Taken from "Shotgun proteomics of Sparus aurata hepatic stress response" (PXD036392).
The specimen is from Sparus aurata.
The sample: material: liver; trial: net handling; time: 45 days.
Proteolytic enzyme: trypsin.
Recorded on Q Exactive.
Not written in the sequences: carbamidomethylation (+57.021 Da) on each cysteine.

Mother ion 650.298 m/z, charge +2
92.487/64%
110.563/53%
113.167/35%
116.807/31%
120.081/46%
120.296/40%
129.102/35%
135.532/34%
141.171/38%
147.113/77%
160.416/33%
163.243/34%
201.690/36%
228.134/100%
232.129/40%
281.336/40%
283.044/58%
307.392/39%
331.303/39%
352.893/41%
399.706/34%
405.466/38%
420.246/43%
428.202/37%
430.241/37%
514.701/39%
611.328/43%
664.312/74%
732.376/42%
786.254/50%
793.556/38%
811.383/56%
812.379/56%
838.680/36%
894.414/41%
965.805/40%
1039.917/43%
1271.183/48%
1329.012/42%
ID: LNNM[Oxidation]FEDSSVK (99%)
Modified residues: oxidation on M4
Formula: C54H86N14O21S
Theoretical neutral mass: 1298.5813 Da
Bond coverage: 5 of 10
From protein: Protein disulfide-isomerase (PDIA3, A0A671XUZ4)
Taxon: Sparus aurata
Observed mass: 1298.581 Da
Order taken from the database: L1-N2, N3-M4, E6-D7, S8-V10
Interpreted peaks: 120.081 Imm-F, 129.102 y1-H2O, 147.113 y1, 228.134 b2, 420.246 y4, 664.312 y6, 811.383 y7, 894.414 y8-CH4SO